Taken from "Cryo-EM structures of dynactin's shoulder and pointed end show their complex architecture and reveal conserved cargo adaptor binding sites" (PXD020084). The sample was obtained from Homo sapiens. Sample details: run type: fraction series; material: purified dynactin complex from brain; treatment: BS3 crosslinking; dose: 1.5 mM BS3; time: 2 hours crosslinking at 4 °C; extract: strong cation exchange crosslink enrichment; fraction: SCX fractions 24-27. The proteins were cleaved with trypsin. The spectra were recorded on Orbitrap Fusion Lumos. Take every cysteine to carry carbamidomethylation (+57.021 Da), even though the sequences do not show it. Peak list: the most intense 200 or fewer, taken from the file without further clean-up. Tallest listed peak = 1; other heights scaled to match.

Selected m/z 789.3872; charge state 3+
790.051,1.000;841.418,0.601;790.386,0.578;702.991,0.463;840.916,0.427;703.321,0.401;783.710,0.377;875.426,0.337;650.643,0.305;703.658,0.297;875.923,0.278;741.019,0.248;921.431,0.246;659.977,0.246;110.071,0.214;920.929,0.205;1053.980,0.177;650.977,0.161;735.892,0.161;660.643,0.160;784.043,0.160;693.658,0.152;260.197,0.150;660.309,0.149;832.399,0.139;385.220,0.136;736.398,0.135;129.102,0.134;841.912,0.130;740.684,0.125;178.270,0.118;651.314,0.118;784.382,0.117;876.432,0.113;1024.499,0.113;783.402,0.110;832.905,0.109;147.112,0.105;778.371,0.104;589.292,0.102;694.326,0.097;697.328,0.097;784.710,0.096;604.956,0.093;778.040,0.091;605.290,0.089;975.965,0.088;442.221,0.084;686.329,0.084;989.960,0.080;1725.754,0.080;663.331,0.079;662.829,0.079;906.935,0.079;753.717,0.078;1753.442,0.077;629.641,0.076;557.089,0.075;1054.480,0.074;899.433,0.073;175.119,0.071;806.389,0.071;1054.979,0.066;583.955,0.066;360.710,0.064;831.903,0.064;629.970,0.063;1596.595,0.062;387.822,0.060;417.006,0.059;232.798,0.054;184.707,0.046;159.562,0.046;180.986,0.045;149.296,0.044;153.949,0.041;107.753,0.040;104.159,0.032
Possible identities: {"LRDNREQQHFLQDCHELK": 0.90}
Chemical formula: C99H156N34O32S
Monoisotopic mass: 2365.1346 Da
Precursor error: +2.2 ppm
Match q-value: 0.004
Protein match: Spectrin beta chain, non-erythrocytic 2 (SPTBN2, O15020)
Taxon: Homo sapiens
Neutral mass: 2365.140 Da
Stretches of unproven order: L1-D3, N4-H9, L11-Q12, H15-E16
Fragment ions:
841.418 b13^2+i
840.916 b13^2
783.710 p-NH3^3
921.431 b14^2+i
110.071 Imm-H
920.929 b14^2
1053.980 b16^2
784.043 p-NH3^3+i
260.197 y2
832.399 b13-NH3^2
385.220 b3
129.102 y1-H2O
841.912 b13^2+2i
784.382 p-NH3^3+2i
1024.499 y8-H2O
783.402 b12^2
832.905 b13-NH3^2+i
147.112 y1
589.292 b9^2
784.710 p-NH3^3+3i
686.329 y5
663.331 b10^2+i
662.829 b10^2
1054.480 b16^2+i
1054.979 b16^2+2i
831.903 b13-H2O^2